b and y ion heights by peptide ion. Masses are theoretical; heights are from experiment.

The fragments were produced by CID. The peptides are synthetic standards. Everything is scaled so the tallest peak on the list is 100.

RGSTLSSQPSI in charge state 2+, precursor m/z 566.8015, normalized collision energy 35
'214.1299' '1' <b2+>
'219.1339' '3' <y2+>
'258.1505' '1' <b5++>
'301.1619' '1' <b3+>
'301.6665' '1' <b6++>
'316.1867' '62' <y3+>
'402.2096' '1' <b4+>
'409.2118' '1' <b8++>
'444.2453' '3' <y4+>
'457.7382' '5' <b9++>
'501.2542' '19' <b10++>
'515.2936' '6' <b5+>
'531.2773' '3' <y5+>
'602.3256' '4' <b6+>
'618.3093' '3' <y6+>
'689.3577' '5' <b7+>
'731.3934' '1' <y7+>
'817.4163' '100' <b8+>
'832.4411' '1' <y8+>
'914.4690' '1' <b9+>
'919.4731' '1' <y9+>
'1001.5010' '2' <b10+>

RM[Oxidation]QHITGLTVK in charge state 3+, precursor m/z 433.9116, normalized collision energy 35
'147.1128' '7' <y1+>
'174.1181' '1' <y3++>
'216.6048' '1' <b3++>
'230.6601' '2' <y4++>
'246.1812' '3' <y2+>
'259.1708' '1' <y5++>
'285.1343' '47' <b4++>
'304.1438' '1' <b2+>
'309.6947' '10' <y6++>
'341.6763' '37' <b5++>
'347.2289' '2' <y3+>
'366.2367' '8' <y7++>
'392.2001' '10' <b6++>
'420.7109' '7' <b7++>
'432.2024' '1' <b3+>
'434.7662' '1' <y8++>
'460.3130' '2' <y4+>
'477.2529' '10' <b8++>
'498.7955' '1' <y9++>
'517.3344' '20' <y5+>
'527.7767' '21' <b9++>
'569.2613' '70' <b4+>
'572.3132' '1' <y10++>
'577.3110' '11' <b10++>
'618.3821' '100' <y6+>
'682.3453' '3' <b5+>
'731.4662' '15' <y7+>
'783.3930' '1' <b6+>
'840.4145' '1' <b7+>
'868.5251' '1' <y8+>
'953.4985' '1' <b8+>
'996.5837' '1' <y9+>
'1054.5463' '1' <b9+>

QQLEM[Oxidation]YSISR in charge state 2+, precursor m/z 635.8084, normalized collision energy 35
'257.1244' '9' <b2+>
'262.1510' '76' <y2+>
'313.1689' '1' <y5++>
'370.2085' '5' <b3+>
'375.2350' '38' <y3+>
'386.6866' '2' <y6++>
'451.2078' '9' <y7++>
'462.2671' '100' <y4+>
'499.2511' '5' <b4+>
'507.7499' '64' <y8++>
'571.7792' '8' <y9++>
'625.3304' '67' <y5+>
'646.2865' '1' <b5+>
'772.3658' '85' <y6+>
'809.3498' '3' <b6+>
'896.3818' '2' <b7+>
'901.4084' '74' <y7+>
'1009.4659' '3' <b8+>
'1014.4924' '45' <y8+>
'1096.4979' '7' <b9+>
'1142.5510' '1' <y9+>

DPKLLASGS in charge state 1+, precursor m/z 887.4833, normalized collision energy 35
'321.1405' '1' <y4+>
'341.1819' '1' <b3+>
'434.2245' '1' <y5+>
'454.2660' '2' <b4+>
'547.3086' '1' <y6+>
'567.3501' '4' <b5+>
'638.3872' '8' <b6+>
'675.4036' '6' <y7+>
'725.4192' '8' <b7+>
'772.4564' '100' <y8+>
'782.4407' '7' <b8+>

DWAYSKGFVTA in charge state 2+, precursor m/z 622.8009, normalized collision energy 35
'191.1026' '16' <y2+>
'290.1711' '7' <y3+>
'302.1135' '40' <b2+>
'355.1976' '2' <y7++>
'373.1506' '38' <b3+>
'376.1741' '1' <b6++>
'436.7292' '2' <y8++>
'437.2395' '2' <y4+>
'472.2478' '1' <y9++>
'478.2191' '1' <b8++>
'494.2609' '5' <y5+>
'527.7533' '9' <b9++>
'536.2140' '22' <b4+>
'565.2875' '12' <y10++>
'578.2771' '100' <b10++>
'709.3879' '47' <y7+>
'751.3409' '8' <b6+>
'808.3624' '3' <b7+>
'872.4512' '62' <y8+>
'943.4883' '82' <y9+>
'955.4308' '26' <b8+>
'1054.4993' '98' <b9+>
'1155.5470' '1' <b10+>

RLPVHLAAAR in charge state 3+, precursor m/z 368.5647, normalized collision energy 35
'123.5817' '1' <y2++>
'159.1002' '1' <y3++>
'175.1190' '3' <y1+>
'184.1263' '1' <b3++>
'194.6188' '1' <y4++>
'246.1561' '2' <y2+>
'251.1608' '5' <y5++>
'270.1924' '2' <b2+>
'302.1899' '100' <b5++>
'317.1932' '15' <y3+>
'319.6903' '16' <y6++>
'358.7319' '30' <b6++>
'369.2245' '1' <y7++>
'388.2303' '65' <y4+>
'394.2505' '8' <b7++>
'417.7509' '3' <y8++>
'429.7690' '5' <b8++>
'466.3136' '58' <b4+>
'474.2929' '2' <y9++>
'501.3144' '60' <y5+>
'603.3726' '13' <b5+>
'638.3733' '2' <y6+>
'716.4566' '1' <b6+>
'737.4417' '1' <y7+>
'787.4937' '1' <b7+>
'834.4944' '1' <y8+>
'858.5308' '1' <b8+>
'947.5785' '1' <y9+>

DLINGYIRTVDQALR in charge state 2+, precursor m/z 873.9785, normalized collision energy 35
'288.2030' '1' <y2+>
'342.2024' '1' <b3+>
'359.2401' '1' <y3+>
'456.2453' '1' <b4+>
'473.2613' '1' <b8++>
'487.2987' '59' <y4+>
'513.2667' '1' <b5+>
'523.7851' '1' <b9++>
'536.3171' '1' <y9++>
'573.3193' '1' <b10++>
'602.3256' '3' <y5+>
'617.8488' '1' <y10++>
'646.3595' '3' <y11++>
'676.3301' '1' <b6+>
'694.8621' '3' <b12++>
'701.3940' '3' <y6+>
'703.3810' '2' <y12++>
'730.3806' '2' <b13++>
'759.9230' '4' <y13++>
'786.9227' '1' <b14++>
'789.4141' '1' <b7+>
'802.4418' '8' <y7+>
'816.4650' '73' <y14++>
'945.5153' '3' <b8+>
'958.5428' '1' <y8+>
'1046.5629' '1' <b9+>
'1071.6270' '1' <y9+>
'1145.6313' '15' <b10+>
'1234.6902' '1' <y10+>
'1260.6583' '100' <b11+>
'1291.7117' '1' <y11+>
'1388.7168' '7' <b12+>
'1405.7546' '1' <y12+>
'1459.7540' '3' <b13+>
'1518.8387' '1' <y13+>
'1572.8380' '8' <b14+>

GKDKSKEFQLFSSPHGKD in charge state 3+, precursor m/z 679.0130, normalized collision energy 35
'215.1264' '1' <b4++>
'262.1397' '4' <y2+>
'277.1401' '2' <y5++>
'301.1506' '10' <b3+>
'319.1612' '15' <y3+>
'364.1721' '1' <y7++>
'387.2112' '5' <b7++>
'429.2456' '10' <b4+>
'437.7063' '3' <y8++>
'456.2201' '10' <y4+>
'460.7455' '4' <b8++>
'494.2484' '3' <y9++>
'516.2776' '13' <b5+>
'524.7747' '30' <b9++>
'553.2729' '22' <y5+>
'558.2776' '11' <y10++>
'581.3168' '75' <b10++>
'631.8118' '15' <y11++>
'640.3049' '66' <y6+>
'644.3726' '13' <b6+>
'654.8510' '39' <b11++>
'696.3331' '4' <y12++>
'698.3670' '16' <b12++>
'727.3369' '52' <y7+>
'741.8830' '27' <b13++>
'760.3806' '8' <y13++>
'773.4152' '7' <b7+>
'790.4094' '8' <b14++>
'803.8966' '29' <y14++>
'858.9388' '100' <b15++>
'867.9441' '40' <y15++>
'874.4053' '81' <y8+>
'887.4496' '23' <b16++>
'920.4836' '9' <b8+>
'925.4576' '73' <y16++>
'951.4971' '6' <b17++>
'987.4894' '33' <y9+>
'989.5051' '4' <y17++>
'1048.5422' '5' <b9+>
'1115.5480' '3' <y10+>
'1161.6262' '4' <b10+>
'1262.6165' '1' <y11+>
'1308.6947' '1' <b11+>
'1391.6591' '1' <y12+>
'1395.7267' '1' <b12+>
'1482.7587' '1' <b13+>
'1579.8115' '1' <b14+>
'1606.7860' '1' <y14+>